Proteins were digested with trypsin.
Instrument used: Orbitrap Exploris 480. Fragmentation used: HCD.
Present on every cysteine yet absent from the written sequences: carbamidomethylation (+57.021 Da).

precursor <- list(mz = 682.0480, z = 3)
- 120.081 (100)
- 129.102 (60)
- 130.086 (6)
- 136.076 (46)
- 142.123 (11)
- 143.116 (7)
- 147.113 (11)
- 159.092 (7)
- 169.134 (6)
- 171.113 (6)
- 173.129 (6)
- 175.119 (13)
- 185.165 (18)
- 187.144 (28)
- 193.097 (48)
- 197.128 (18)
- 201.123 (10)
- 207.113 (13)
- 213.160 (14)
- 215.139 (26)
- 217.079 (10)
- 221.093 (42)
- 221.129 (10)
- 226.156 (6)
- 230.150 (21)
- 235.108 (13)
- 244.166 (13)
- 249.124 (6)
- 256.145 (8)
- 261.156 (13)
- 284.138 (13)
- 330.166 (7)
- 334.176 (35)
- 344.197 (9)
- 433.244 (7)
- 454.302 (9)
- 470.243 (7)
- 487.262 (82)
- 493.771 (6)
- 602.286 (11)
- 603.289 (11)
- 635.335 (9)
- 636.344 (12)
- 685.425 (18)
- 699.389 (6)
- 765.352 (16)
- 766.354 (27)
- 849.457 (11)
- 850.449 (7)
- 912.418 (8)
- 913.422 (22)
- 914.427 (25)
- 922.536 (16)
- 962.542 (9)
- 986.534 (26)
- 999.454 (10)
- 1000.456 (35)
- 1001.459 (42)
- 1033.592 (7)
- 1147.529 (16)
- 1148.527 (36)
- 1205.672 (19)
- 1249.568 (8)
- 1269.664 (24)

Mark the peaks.
129.102 y_1-H2O
130.086 y_1-NH3
136.076 imm Y
147.113 y_1
159.092 imm W
193.097 a_2
221.093 b_2
261.156 y_2
334.176 b_3
433.244 b_4
493.771 y_9^2
635.335 y_11^2
685.425 y_6
699.389 y_12^2
922.536 y_9-CH4SO
986.534 y_9
1205.672 y_11-CH4SO
1269.664 y_11

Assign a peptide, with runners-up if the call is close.
GYLVITKPWPGM(+15.99)PLTINK
Assignment confidence: almost certain
Further peaks fit a co-eluting peptide: LTFSFYDPNTR, 2+, precursor 680.83. Ions: y_1 175.119, b_2 215.139, y_4 487.262, y_5 602.286, y_6 765.352, y_7 912.418, y_8 999.454